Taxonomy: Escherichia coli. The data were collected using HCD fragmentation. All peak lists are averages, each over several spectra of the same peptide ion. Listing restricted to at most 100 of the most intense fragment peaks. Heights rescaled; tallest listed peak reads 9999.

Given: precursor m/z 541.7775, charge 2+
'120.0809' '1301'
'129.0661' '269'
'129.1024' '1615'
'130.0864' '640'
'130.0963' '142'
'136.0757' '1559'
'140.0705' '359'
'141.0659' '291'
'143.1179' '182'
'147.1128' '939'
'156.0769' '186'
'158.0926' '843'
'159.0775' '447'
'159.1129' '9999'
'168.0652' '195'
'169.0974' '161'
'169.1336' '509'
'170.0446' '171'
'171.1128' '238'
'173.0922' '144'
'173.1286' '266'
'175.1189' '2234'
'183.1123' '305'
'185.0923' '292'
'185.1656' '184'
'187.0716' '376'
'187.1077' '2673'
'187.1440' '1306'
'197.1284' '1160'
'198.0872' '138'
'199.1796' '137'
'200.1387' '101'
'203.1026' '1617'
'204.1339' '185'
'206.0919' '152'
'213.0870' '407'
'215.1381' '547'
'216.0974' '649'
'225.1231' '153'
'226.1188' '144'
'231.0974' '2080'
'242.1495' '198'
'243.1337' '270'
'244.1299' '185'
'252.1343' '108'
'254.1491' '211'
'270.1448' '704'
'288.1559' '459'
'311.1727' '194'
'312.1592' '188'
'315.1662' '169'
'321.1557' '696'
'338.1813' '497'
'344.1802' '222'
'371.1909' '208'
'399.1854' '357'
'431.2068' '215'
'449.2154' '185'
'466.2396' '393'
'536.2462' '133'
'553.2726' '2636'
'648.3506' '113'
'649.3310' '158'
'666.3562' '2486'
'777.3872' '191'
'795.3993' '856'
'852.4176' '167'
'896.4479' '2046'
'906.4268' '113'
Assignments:
136.0757,Imm-Y
158.0926,y1-NH3
159.1129,a2
169.0974,b2-H2O
175.1189,y1
187.1077,b2
198.0872,internal SQ-H2O
203.1026,internal TE-CO
213.0870,internal TE-H2O
215.1381,internal EI-CO
216.0974,internal SQ
225.1231,internal EI-H2O
231.0974,internal TE
243.1337,internal EI
270.1448,b3-H2O
288.1559,b3
321.1557,y2-NH3
338.1813,y2
344.1802,internal TEI
399.1854,b4-H2O
431.2068,internal TEIS
449.2154,y3-NH3
466.2396,y3
536.2462,y4-NH3
553.2726,y4
648.3506,y5-H2O
649.3310,y5-NH3
666.3562,y5
777.3872,y6-H2O
795.3993,y6
896.4479,y7
Proposed peptide: SVTEISQYR [99%]
Molecular formula: C46H75N13O17
Share of listed intensity explained: 72%
Backbone bonds with an ion: 7 of 8
Residues the ladder does not order: S1-V2